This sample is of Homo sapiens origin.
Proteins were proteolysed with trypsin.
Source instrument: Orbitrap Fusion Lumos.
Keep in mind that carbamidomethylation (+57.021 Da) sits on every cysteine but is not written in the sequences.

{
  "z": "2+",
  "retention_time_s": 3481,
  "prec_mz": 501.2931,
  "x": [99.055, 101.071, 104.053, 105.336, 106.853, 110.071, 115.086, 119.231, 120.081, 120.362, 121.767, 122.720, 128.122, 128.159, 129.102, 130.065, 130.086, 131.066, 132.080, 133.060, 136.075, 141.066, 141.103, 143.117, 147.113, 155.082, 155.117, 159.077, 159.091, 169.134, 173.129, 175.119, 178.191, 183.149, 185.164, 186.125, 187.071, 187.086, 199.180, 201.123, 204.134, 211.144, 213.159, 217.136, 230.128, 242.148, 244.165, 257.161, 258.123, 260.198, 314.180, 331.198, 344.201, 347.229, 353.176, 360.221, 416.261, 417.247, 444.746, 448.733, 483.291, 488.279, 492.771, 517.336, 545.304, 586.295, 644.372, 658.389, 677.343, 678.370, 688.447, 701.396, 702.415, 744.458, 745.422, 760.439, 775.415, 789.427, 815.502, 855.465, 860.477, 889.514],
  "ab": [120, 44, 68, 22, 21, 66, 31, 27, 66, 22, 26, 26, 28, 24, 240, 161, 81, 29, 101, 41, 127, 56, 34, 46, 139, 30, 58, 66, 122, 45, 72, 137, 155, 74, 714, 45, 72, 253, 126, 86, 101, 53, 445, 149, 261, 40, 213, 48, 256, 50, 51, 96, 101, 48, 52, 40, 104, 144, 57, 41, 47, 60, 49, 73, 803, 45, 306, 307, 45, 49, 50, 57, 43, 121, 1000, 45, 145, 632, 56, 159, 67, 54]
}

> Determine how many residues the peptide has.
11 residues long.

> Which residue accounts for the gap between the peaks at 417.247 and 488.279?
A residue mass of 71.037, that of alanine (A), matches the observed gap of 71.032.

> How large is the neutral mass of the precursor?
1000.572 Da, calculated as (m/z − 1.00728) × 2.

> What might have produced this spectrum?
1) LVMLGAGGVGK | confident

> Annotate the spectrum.
104.053 is M immonium, 129.102 is y1-H2O, 130.086 is y1-NH3, 147.113 is y1, 185.164 is a2, 186.125 is y2-H2O, 204.134 is y2, 213.159 is b2, 242.148 is internal LGA, 344.201 is b3, 360.221 is y4, 417.247 is y5, 444.746 is y10++, 488.279 is y6, 545.304 is y7, 658.389 is y8, 789.427 is y9, 855.465 is b10